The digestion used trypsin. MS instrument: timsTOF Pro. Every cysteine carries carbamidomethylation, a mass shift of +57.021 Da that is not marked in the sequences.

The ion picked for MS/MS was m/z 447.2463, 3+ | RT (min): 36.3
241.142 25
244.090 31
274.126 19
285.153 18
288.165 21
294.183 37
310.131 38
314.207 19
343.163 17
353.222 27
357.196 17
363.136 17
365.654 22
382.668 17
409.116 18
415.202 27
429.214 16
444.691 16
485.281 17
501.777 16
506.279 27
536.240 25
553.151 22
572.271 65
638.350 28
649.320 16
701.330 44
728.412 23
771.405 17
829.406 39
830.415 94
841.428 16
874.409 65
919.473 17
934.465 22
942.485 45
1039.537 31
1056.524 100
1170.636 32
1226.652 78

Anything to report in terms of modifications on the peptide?
None.

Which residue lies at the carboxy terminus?
K, lysine.

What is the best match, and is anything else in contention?
  LGLNIKEDYFK (confidence 99%)

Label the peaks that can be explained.
285.153 -> internal GLN; 294.183 -> y2+; 415.202 -> y6++; 572.271 -> y4+; 829.406 -> y6+; 942.485 -> y7+; 1056.524 -> y8+; 1226.652 -> y10+

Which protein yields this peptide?
Two-component system response regulator (BKM63_17800, A0A1J7C4V0), residues 319 to 329 (not unique: other genes encoding it, 1).

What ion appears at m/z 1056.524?
m/z 1056.524 is y8+: the last 8 residues (NIKEDYFK), charge 1+.